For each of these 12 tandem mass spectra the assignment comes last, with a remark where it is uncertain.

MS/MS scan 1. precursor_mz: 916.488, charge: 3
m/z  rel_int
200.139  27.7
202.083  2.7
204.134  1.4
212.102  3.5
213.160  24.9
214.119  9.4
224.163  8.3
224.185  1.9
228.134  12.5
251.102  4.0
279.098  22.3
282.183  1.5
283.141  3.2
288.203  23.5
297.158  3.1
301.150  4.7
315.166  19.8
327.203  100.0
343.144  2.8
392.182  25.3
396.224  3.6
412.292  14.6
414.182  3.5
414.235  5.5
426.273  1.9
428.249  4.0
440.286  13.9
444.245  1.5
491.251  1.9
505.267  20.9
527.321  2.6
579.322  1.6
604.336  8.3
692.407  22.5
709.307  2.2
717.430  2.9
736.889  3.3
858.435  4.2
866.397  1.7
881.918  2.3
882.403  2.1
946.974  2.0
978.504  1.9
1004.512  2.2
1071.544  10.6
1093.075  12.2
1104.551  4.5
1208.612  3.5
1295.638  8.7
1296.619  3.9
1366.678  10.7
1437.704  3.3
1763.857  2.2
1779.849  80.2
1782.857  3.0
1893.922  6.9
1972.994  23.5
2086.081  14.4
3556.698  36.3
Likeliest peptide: IVNIVNSLIPNMAASHYTDLGFSLR at M+2
Assignment confidence: probable, 95%
Alternative assignments: IVNIVN[Deamidated]SLIPNMAASHYTDLGFSLR at M+1 - unlikely, 5%
Backbone bonds with an ion: 13 of 24 | Source protein: Uncharacterized protein (NVIE_026610, A0A060HP96)
Identified fragments (best match): int(NI-28) (200.14), int(NS) (202.08), int(PN) (212.10), b2 (213.16), int(VN) (214.12), int(NI) (228.13), int(VNS-18) (283.14), y2 (288.20), int(NSL-18) (297.16), int(VNS) (301.15), int(NSL) (315.17), b3 (327.20), int(PNM) (343.14), a4 (412.29), int(PNMA) (414.18), int(IVNS) (414.24), int(VNIV) (426.27), int(NSLI) (428.25), b4 (440.29), y5 (579.32), y6 (692.41), y16-17^2 (881.92), y17^2 (946.97), y9 (1071.54), y10 (1208.61), y11 (1295.64), y12 (1366.68), y13 (1437.70), y16 (1779.85)

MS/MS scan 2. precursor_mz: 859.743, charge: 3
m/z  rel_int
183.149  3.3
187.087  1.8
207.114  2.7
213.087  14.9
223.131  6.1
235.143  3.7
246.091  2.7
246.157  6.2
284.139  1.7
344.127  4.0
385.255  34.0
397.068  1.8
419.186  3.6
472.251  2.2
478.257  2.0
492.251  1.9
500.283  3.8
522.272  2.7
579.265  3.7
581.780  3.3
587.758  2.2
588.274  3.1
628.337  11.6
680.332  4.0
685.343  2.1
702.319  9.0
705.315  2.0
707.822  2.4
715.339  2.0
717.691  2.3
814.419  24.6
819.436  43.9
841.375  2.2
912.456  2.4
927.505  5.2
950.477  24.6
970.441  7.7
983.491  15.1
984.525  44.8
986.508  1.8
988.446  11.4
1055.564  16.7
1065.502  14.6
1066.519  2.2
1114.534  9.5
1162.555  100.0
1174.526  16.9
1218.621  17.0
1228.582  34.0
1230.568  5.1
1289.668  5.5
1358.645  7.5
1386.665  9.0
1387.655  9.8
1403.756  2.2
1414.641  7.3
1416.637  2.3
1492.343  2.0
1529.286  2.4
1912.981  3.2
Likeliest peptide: MMRPWPLAMNWPDMPSLFEAR at M+1
Assignment confidence: confident, 99%
Backbone bonds with an ion: 12 of 20 | Source protein: Putative heat-shock protein Hsp20 (hsp20-1, A0A060HLM5)
Identified fragments: int(PD) (213.09), int(MN) (246.09), y2 (246.16), int(PW) (284.14), int(PDM) (344.13), b3 (419.19), b8^2 (492.25), y4 (522.27), y10^2 (581.78), b5 (702.32), b11^2 (707.82), y7 (819.44), b7 (912.46), y8 (950.48), b8 (983.49), y9 (1065.50), b9 (1114.53), y10 (1162.56), b10 (1228.58), a11 (1386.67), b11 (1414.64)

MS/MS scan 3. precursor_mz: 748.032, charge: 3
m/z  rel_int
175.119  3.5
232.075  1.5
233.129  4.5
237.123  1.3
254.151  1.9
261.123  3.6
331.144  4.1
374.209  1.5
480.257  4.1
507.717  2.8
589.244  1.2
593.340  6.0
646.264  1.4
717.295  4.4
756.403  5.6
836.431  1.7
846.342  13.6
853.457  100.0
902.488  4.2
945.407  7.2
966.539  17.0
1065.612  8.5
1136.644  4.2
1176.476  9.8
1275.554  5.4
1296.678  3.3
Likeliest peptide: KC[Carbamidomethyl]ADNGAEVC[Carbamidomethyl]AVIPYLAYAR at M+1
Assignment confidence: confident, 99%
Backbone bonds with an ion: 13 of 19 | Source protein: ribose-phosphate diphosphokinase (prs, A0A060HKY2)
Identified fragments: y1 (175.12), int(C[Carbamidomethyl]A) (232.08), int(PY-28) (233.13), int(PY) (261.12), int(VC[Carbamidomethyl]A) (331.14), int(IPY) (374.21), y4 (480.26), b5 (589.24), y5 (593.34), b6 (646.26), b7 (717.30), y6 (756.40), y7-17 (836.43), b8 (846.34), y7 (853.46), b9 (945.41), y8 (966.54), y9 (1065.61), y10 (1136.64), b11 (1176.48), b12 (1275.55), y11 (1296.68)

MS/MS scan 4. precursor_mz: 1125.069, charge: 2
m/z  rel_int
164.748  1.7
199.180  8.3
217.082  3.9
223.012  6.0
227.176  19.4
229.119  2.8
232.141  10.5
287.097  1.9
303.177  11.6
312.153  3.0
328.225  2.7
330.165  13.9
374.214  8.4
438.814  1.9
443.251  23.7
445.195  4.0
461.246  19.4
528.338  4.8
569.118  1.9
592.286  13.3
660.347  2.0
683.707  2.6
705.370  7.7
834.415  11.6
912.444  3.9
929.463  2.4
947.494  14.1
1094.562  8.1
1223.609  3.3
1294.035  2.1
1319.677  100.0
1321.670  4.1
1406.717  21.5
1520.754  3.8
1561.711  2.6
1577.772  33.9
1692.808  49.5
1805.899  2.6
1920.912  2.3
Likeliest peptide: ILTDIDGNSPQFLELMSAAGR at M+1
Assignment confidence: confident, 99%
Backbone bonds with an ion: 17 of 20 | Source protein: tRNA (guanine(46)-N(7))-methyltransferase (NVIE_015460, A0A060HKM2)
Identified fragments: a2 (199.18), int(TD) (217.08), b2 (227.18), int(DI) (229.12), y2 (232.14), int(DGN) (287.10), y3 (303.18), int(LTD-18) (312.15), b3 (328.23), int(LTD) (330.17), y4 (374.21), b4 (443.25), int(TDID) (445.20), y5 (461.25), y6 (592.29), y12^2 (660.35), y7 (705.37), y8 (834.42), b9 (929.46), y9 (947.49), y10 (1094.56), y12 (1319.68), y13 (1406.72), y14 (1520.75), y15 (1577.77), y16 (1692.81), y17 (1805.90), y18 (1920.91)

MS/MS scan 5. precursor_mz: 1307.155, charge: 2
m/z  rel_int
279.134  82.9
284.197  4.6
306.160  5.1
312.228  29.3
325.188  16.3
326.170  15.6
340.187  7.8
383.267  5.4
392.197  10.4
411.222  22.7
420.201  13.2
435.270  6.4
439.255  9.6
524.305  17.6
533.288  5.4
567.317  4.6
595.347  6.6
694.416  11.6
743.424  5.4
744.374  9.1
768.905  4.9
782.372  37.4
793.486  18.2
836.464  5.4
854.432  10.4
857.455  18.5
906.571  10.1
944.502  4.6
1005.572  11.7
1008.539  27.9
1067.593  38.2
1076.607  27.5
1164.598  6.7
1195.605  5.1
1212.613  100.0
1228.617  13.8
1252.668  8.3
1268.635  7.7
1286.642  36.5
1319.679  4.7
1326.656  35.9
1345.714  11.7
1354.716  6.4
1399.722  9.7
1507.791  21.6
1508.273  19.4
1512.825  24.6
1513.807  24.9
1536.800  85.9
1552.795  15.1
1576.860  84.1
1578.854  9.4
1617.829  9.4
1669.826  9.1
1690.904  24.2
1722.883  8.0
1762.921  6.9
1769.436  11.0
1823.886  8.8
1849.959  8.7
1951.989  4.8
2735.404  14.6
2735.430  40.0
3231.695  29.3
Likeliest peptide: C[Carbamidomethyl]AIGGGTFSANPATMVAGLATLDFLR at M+2
Assignment confidence: possible, 55%
Identified fragments: y3 (435.27), y16-18^2 (836.46), y9 (1005.57), y10 (1076.61)

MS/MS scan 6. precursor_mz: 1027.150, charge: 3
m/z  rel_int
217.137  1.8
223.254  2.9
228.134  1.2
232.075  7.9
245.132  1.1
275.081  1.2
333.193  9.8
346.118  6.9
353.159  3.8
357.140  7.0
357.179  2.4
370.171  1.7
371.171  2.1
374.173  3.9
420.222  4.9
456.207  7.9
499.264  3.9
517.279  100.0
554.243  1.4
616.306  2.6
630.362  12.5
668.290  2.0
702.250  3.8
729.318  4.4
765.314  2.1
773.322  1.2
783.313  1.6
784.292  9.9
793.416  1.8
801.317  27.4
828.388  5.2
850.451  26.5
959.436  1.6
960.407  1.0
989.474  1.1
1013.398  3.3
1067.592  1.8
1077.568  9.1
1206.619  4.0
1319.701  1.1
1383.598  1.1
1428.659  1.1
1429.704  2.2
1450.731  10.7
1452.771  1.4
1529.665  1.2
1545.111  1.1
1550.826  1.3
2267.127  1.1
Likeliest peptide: AC[Carbamidomethyl]NPGSDVPDPGTNFVMLENIGYIPSWK at M+1
Assignment confidence: confident, 99%
Backbone bonds with an ion: 15 of 27 | Source protein: Uncharacterized protein (NVIE_026590, A0A060HNA2)
Identified fragments: int(ML-28) (217.14), int(NI) (228.13), b2 (232.08), int(ML) (245.13), int(C[Carbamidomethyl]N) (275.08), y2 (333.19), b3 (346.12), int(PSW-18) (353.16), int(PGSD) (357.14), int(LEN) (357.18), int(PGTN) (370.17), int(PSW) (371.17), int(MLE) (374.17), y3 (420.22), int(PGSDV) (456.21), y4-18 (499.26), y4 (517.28), int(PGTNFV) (616.31), y5 (630.36), b7 (702.25), a8 (773.32), b8-18 (783.31), b8-17 (784.29), y6 (793.42), b8 (801.32), y7 (850.45), b10 (1013.40), y9 (1077.57), y10 (1206.62), y11 (1319.70), y12 (1450.73)

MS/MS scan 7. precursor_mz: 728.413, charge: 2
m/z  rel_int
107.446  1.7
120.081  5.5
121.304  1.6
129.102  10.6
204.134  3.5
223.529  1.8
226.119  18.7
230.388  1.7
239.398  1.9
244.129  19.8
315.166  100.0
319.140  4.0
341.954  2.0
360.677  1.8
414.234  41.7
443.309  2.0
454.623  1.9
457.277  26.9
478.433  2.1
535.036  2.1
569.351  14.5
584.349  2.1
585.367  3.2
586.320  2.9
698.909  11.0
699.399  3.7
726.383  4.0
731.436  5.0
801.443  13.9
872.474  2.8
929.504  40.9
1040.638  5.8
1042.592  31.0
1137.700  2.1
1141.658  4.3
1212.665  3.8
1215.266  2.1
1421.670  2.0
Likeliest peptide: [Carbamyl]-SIAVIGASEKPGVGK
Assignment confidence: probable, 90%
Backbone bonds with an ion: 8 of 14 | Source protein: Acetyl-CoA synthetase (ADP-forming) (NVIE_024650, A0A060HJJ1)
Identified fragments: y1-18 (129.10), y2 (204.13), b2-18 (226.12), b2 (244.13), b3 (315.17), b4 (414.23), y5 (457.28), y6 (585.37), y8 (801.44), y10 (929.50), y11 (1042.59), y12 (1141.66)

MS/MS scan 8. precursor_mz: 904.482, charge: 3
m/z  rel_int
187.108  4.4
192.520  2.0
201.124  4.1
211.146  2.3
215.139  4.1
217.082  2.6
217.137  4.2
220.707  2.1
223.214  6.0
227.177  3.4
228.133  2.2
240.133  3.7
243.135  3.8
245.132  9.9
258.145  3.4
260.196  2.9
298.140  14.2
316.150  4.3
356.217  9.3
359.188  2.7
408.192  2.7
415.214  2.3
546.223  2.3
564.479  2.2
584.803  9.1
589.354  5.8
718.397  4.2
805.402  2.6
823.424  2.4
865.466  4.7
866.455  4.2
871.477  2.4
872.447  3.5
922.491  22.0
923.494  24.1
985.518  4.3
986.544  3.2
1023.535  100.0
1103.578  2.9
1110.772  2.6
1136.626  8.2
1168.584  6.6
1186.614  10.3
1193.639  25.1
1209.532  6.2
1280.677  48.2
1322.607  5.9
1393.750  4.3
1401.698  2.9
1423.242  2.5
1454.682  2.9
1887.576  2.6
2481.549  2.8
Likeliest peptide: VSEVTNKNLNSMLSGITGFETEVIK at M+1
Assignment confidence: probable, 90%
Backbone bonds with an ion: 16 of 24 | Source protein: Mannosyl-3-phosphoglycerate synthase (mngA, A0A060HDM7)
Identified fragments: b2 (187.11), int(VT) (201.12), int(IT) (215.14), int(SE) (217.08), int(ML-28) (217.14), int(NL) (228.13), int(LSG-18) (240.13), int(ML) (245.13), int(LSG) (258.15), y2 (260.20), b3-18 (298.14), b3 (316.15), b4 (415.21), b11-18^2 (584.80), y5 (589.35), y6 (718.40), y7 (865.47), b8 (872.45), y8 (922.49), y8 iso1 (923.49), b9 (985.52), y9 (1023.54), y10 (1136.63), b11-18 (1168.58), b11 (1186.61), y11 (1193.64), y12 (1280.68), y13 (1393.75)

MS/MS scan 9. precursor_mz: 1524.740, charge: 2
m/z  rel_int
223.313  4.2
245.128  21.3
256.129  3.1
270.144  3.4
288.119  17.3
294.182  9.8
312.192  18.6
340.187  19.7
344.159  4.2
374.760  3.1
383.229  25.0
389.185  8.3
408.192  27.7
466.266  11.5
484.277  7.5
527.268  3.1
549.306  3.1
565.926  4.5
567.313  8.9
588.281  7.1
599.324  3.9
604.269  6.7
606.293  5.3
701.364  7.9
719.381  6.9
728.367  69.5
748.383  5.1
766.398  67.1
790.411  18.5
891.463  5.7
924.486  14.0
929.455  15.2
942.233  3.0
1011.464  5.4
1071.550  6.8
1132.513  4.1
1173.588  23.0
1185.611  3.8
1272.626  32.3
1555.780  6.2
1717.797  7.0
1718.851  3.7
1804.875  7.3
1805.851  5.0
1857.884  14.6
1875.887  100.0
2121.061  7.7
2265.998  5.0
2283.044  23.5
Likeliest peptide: KEMPLEPVFNSPGQYSAPFYPTIATTY
Assignment confidence: probable, 90%
Backbone bonds with an ion: 12 of 26 | Source protein: Uncharacterized protein (NVIE_1457, A0A060HQ44) | Peptide ends: one end was not made by the enzyme
Identified fragments: int(PF) (245.13), int(SAP) (256.13), int(PTI-18) (294.18), int(PTI) (312.19), int(PLE) (340.19), int(PTIA) (383.23), b3 (389.19), int(PFY) (408.19), int(PTIAT) (484.28), b5 (599.32), int(PGQYSA) (604.27), int(PFYPT) (606.29), int(PFYPTI) (719.38), b6 (728.37), y7-18 (748.38), y7 (766.40), b8 (924.49), y8 (929.46), b9 (1071.55), y10 (1173.59), b10 (1185.61), b11 (1272.63), b15 (1717.80), b16 (1804.88), b17-18 (1857.88), b17 (1875.89), b20 (2283.04)

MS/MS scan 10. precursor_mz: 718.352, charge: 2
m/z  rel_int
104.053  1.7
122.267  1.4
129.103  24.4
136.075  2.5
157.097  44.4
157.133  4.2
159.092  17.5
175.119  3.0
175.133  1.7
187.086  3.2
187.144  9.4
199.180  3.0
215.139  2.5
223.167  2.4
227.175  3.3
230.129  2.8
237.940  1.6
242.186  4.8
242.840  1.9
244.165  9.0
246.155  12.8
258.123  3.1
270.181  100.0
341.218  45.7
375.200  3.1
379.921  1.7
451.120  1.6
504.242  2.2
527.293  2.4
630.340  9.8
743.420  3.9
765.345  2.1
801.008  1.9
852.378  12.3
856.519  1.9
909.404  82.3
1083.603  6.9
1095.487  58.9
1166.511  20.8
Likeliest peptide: [Carbamyl]-LLAWGSNFEEAR
Assignment confidence: probable, 90%
Backbone bonds with an ion: 10 of 11 | Source protein: Acetyl-CoA/propionyl-CoA carboxylase, biotin carboxylation subunit (accC, A0A060HJZ9)
Identified fragments: a1 (129.10), b1 (157.10), Imm-W (159.09), y1 (175.12), int(AW-28) (230.13), a2 (242.19), y2 (246.16), int(AW) (258.12), b2 (270.18), b3 (341.22), y3 (375.20), y4 (504.24), b4 (527.29), y6 (765.35), y7 (852.38), y8 (909.40), y9 (1095.49), y10 (1166.51)

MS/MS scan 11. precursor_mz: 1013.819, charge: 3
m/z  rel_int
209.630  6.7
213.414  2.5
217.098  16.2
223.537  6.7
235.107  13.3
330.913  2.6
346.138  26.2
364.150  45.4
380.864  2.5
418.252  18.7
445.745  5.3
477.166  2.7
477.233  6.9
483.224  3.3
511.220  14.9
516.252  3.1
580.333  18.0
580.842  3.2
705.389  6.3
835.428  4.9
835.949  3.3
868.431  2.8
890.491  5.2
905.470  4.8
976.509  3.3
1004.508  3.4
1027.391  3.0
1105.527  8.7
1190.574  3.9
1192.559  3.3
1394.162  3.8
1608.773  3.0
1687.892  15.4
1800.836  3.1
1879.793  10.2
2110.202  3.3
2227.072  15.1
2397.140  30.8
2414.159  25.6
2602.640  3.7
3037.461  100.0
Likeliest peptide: FSEFLGMGYFGDERQDVVAPIFDSRR at M+1
Assignment confidence: probable, 90%
Backbone bonds with an ion: 8 of 25 | Source protein: Uncharacterized protein (NVIE_018750, A0A060HLN2)
Identified fragments: y3^2 (209.63), b2-18 (217.10), b2 (235.11), b3-18 (346.14), b3 (364.15), y3 (418.25), y7^2 (445.75), int(SEFL) (477.23), a4 (483.22), b4 (511.22), y4-17 (516.25), y10^2 (580.33), y7 (890.49), y19-17^2 (1105.53), y24-17^2 (1394.16), y14 (1687.89), b16 (1879.79), y19 (2227.07), y21-18 (2397.14)

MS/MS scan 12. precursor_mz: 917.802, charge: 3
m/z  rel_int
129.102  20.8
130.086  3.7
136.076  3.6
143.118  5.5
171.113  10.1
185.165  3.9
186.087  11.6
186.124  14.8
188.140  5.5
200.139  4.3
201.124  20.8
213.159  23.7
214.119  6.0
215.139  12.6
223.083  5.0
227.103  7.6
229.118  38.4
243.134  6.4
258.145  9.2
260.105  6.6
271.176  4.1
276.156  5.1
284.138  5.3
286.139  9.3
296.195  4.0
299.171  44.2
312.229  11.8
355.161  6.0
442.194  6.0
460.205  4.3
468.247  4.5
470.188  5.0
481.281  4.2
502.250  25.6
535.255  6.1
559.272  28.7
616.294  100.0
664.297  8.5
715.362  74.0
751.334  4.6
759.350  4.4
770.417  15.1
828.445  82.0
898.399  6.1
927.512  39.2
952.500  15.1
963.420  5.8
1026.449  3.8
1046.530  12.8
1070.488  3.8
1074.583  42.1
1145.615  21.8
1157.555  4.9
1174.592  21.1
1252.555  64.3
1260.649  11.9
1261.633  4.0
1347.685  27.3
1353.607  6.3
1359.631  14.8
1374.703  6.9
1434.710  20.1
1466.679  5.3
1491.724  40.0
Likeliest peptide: LGQVTLMQLDGKLTPEQFSEC[Carbamidomethyl]LDK at M+1
Assignment confidence: probable, 90%
Backbone bonds with an ion: 10 of 23 | Source protein: Exosome complex component Rrp41 (ecx1, A0A060HEZ9)
Identified fragments: y1-18 (129.10), y1-17 (130.09), a2 (143.12), b2 (171.11), a3 (271.18), b3 (299.17), b5-18 (481.28), y4 (535.26), y5 (664.30), y6 (751.33), y7 (898.40), y8 (1026.45), y10 (1252.56), y11 (1353.61), y12 (1466.68)

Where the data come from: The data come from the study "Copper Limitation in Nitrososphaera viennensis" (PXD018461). The biological material was derived from Nitrososphaera viennensis EN76. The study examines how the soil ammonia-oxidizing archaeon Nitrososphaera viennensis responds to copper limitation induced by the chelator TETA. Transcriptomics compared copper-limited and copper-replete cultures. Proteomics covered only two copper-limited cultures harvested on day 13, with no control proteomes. Enzyme: trypsin. Acquisition was done on Q Exactive Plus. Fragment m/z values are singly charged equivalents where a charge could be assigned, and as recorded otherwise.